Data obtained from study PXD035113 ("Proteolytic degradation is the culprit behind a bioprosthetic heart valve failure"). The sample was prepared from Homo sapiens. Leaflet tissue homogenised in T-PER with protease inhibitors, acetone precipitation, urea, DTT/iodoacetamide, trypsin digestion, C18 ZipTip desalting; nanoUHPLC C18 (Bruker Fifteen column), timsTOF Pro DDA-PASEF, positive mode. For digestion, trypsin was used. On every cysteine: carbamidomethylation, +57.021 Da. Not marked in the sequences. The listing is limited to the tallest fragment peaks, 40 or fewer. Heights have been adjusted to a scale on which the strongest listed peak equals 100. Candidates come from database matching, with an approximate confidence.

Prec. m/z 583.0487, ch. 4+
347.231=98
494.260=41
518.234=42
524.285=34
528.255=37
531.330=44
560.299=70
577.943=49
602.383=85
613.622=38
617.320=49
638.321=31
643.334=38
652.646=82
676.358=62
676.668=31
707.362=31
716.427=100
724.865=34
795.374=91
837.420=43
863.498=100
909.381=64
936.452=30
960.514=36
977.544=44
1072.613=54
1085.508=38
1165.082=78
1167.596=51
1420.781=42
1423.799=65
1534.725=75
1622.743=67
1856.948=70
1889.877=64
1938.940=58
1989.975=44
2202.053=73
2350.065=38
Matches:
* HGGLYHEN[+0.9840]MRRPYFPVAVGK 35%
Neutral mass: 2328.166 Da
Annotation: 528.255 = b5, 652.646 = b16^3, 909.381 = b8, 960.514 = y9-NH3, 977.544 = y9, 1165.082 = p^2, 1420.781 = y12